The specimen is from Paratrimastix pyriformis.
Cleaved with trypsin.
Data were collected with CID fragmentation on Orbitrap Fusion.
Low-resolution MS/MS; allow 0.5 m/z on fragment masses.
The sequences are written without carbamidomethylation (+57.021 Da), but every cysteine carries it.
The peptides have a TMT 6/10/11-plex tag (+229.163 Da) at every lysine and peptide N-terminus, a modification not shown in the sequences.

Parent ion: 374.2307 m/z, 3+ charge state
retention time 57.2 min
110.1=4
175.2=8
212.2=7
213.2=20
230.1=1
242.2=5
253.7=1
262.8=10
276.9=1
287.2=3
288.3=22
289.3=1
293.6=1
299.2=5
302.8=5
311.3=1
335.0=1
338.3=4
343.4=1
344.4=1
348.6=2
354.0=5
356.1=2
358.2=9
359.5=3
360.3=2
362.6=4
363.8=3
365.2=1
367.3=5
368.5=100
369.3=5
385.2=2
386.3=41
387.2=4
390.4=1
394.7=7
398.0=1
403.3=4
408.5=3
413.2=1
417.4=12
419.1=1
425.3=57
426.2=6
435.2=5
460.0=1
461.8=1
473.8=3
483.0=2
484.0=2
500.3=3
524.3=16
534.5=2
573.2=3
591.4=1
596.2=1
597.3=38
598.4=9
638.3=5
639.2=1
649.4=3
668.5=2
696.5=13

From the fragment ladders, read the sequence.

Precursor m/z 374.2307 at 3+ works out to 1119.670 Da neutral mass.

Start at 19.018 (water plus a proton) and follow the y series from the C-terminus:
y1 175.2: +156.2 = R
y2 288.3: +113.1 = L/I
y3 425.3: +137.0 = H
y4 524.3: +99.0 = V
y5 638.3: +114.0 = N
The gap from the last y ion to the whole peptide (MH+) is 482.4, which corresponds to a gap that may be P + R, after taking off the terminal +229.16 (this step gives no order)

From the N-terminus, the b series, with one proton (1.007) as its origin:
b1 287.2: +286.2 = G with the terminal +229.16
b2 386.3: +99.1 = V
b4 597.3: +211.0 = a gap that may be N + P (this step gives no order)
b5 696.5: +99.2 = V
Spacing between the final b ion and MH+ minus water: 406.2 = a stretch that the mass alone does not identify

The complement of y 638.3 lies 97.1 from b 386.3: P

GVPNVHLR matches; calculated mass 1119.672 Da. These steps cannot tell L from I.

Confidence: confident
Identified fragments:
y1: 175.2
y2: 288.3
y3: 425.3
y3 2+: 213.2
y4: 524.3
y4 2+: 262.8
y5: 638.3
b1: 287.2
b2: 386.3
b4: 597.3
b4 2+: 299.2
b5: 696.5
b6 2+: 417.4
b7 2+: 473.8
a2: 358.2
Imm-H: 110.1
b2 isotope: 387.2
y3 isotope: 426.2
b4 isotope: 598.4
y5 isotope: 639.2